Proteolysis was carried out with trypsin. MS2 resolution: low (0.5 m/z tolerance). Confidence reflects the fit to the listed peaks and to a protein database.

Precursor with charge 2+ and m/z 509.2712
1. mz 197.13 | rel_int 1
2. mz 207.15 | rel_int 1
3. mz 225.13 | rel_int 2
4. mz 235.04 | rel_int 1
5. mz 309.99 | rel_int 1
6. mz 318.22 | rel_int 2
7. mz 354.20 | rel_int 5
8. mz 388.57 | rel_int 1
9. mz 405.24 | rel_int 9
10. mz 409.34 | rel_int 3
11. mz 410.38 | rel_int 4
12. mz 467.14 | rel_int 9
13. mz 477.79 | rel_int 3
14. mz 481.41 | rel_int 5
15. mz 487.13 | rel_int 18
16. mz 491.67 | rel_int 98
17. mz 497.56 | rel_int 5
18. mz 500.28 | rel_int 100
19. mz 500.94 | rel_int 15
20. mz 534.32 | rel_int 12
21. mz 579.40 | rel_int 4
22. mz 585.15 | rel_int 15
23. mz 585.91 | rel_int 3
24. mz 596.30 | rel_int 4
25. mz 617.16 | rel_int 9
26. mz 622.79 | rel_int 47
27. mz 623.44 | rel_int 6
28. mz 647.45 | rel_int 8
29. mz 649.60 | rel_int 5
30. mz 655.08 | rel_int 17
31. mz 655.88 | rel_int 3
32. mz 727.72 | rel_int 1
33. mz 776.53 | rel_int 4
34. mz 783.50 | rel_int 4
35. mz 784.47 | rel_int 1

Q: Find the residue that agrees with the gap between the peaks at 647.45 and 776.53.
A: Taking the difference yields 129.08, in agreement with glutamate (E), residue mass 129.04.

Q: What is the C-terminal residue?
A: It is lysine (K).

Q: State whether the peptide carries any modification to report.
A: Yes, the peptide has a heavy SILAC label on K8.

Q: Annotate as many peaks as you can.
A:
318.22: y(2)
354.20: b(3)-NH3
405.24: y(3)
467.14: b(4)-NH3
500.28: p-H2O^2
534.32: y(4)
596.30: b(5)-NH3
647.45: y(5)
776.53: y(6)

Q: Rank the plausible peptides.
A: QLELESYK[+8.0142] - 0.99

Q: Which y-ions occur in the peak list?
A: y2, y3, y4, y5 and y6.

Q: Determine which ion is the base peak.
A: m/z 500.28 is due to p-H2O^2, that is, the whole peptide after loss of water.

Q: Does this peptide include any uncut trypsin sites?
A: No missed sites.